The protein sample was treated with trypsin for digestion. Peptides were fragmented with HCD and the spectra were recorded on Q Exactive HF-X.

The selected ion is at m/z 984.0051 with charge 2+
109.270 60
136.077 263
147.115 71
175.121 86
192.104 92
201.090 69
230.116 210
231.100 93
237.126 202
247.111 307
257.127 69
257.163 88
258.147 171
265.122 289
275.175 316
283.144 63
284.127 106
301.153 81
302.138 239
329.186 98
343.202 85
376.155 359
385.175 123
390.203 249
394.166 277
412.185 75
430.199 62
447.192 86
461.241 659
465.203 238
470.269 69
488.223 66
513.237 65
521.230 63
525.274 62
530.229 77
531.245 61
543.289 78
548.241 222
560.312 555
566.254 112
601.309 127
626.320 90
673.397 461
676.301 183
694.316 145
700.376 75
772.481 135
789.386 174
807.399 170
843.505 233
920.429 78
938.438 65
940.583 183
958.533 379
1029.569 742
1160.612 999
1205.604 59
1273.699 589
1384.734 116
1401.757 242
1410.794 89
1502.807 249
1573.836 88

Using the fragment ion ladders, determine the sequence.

For precursor m/z 984.0051 and charge 2+: neutral mass 1965.996 Da.

Beginning at water plus a proton (19.018), read the y ions from the C-terminus:
y1 147.115: +128.097 = K
y2 275.175: +128.060 = Q
y3 390.203: +115.028 = D
y4 461.241: +71.038 = A
y5 560.312: +99.071 = V
y6 673.397: +113.085 = L/I
y8 843.505: +170.108 = a gap that may be A + V, or G + L/I (this step gives no order)
y9 958.533: +115.028 = D
y10 1029.569: +71.036 = A
y11 1160.612: +131.043 = M
y12 1273.699: +113.087 = L/I
y13 1401.757: +128.058 = Q
y14 1502.807: +101.050 = T
y15 1573.836: +71.029 = A
From the final y ion to the full peptide (MH+): 393.17 = a gap that this step does not resolve

Beginning at a proton (1.007), read the b ions from the N-terminus:
b2 265.122: +264.115 = a gap that may be T + Y (this step gives no order)
b3 394.166: +129.044 = E
b4 465.203: +71.037 = A
b5 566.254: +101.051 = T
b6 694.316: +128.062 = Q
b7 807.399: +113.083 = L/I
b8 938.438: +131.039 = M

Reading, N- to C-terminus: [264.115]EATQLMAD[170.108]LVADQK (unresolved stretches are given as masses). Leu and Ile weigh the same, so both are written L.

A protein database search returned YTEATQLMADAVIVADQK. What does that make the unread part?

YT accounts for the 264.115 gap (calc. 264.111).
AV accounts for the 170.108 gap (calc. 170.106).
The peptide's calculated mass is 1965.972 Da.

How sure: confident, 99%
What each peak is:
147.115 y1
275.175 y2
390.203 y3
461.241 y4
560.312 y5
673.397 y6
843.505 y8
958.533 y9
1029.569 y10
1160.612 y11
1273.699 y12
1401.757 y13
1502.807 y14
1573.836 y15
265.122 b2
394.166 b3
465.203 b4
566.254 b5
694.316 b6
807.399 b7
938.438 b8
257.163 y2-18
258.147 y2-17
543.289 y5-17
1384.734 y13-17
247.111 b2-18
376.155 b3-18
447.192 b4-18
548.241 b5-18
676.301 b6-18
789.386 b7-18
920.429 b8-18
237.126 a2
201.090 internal-EA
230.116 internal-TQ
231.100 internal-TE
283.144 internal-ATQ-18
284.127 internal-TEA-18
301.153 internal-ATQ
302.138 internal-TEA
343.202 internal-TQL
430.199 internal-EATQ
136.077 imm(Y)